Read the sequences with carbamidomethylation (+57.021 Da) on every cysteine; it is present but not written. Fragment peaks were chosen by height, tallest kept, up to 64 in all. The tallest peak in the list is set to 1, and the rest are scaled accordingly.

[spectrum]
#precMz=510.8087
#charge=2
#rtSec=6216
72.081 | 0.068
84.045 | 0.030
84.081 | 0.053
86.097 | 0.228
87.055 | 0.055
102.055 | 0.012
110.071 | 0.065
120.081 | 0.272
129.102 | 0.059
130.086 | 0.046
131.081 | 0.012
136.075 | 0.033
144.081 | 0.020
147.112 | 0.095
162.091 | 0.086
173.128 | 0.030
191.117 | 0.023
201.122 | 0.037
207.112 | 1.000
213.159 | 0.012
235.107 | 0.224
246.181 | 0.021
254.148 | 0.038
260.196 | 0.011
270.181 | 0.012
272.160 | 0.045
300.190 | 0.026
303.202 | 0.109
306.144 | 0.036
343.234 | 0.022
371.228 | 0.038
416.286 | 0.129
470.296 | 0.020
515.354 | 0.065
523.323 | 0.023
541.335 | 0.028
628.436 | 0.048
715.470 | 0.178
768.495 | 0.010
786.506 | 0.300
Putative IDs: {"SFASLVLGVK": "99%"}
Modified residues: none | Cleavages seen: 8 of 9 | Observed mass: 1019.603 Da | Residues whose order the peaks leave open: S1-F2
Fragment assignments: 207.112 a2, 786.506 y8, 120.081 immonium F, 86.097 immonium L/I, 235.107 b2, 715.470 y7, 416.286 y4, 303.202 y3, 147.112 y1, 72.081 immonium V, 515.354 y5, 129.102 y1-18, 84.081 immonium K-17, 628.436 y6, 130.086 y1-17, 272.160 internal ASL, 254.148 internal ASL-18, 371.228 internal ASLV, 201.122 internal SL, 306.144 b3, 173.128 internal SL-28, 300.190 internal SLV, 246.181 y2, 213.159 internal LV, 270.181 internal VLG, 768.495 y8-18

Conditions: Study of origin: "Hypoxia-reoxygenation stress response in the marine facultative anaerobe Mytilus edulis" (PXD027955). This sample is of Mytilus edulis origin. Experimental condition: material: digestive gland mitochondria; extract: phosphoprotein enrichment; treatment: normoxic control. Digestion: trypsin. The data come from Q Exactive.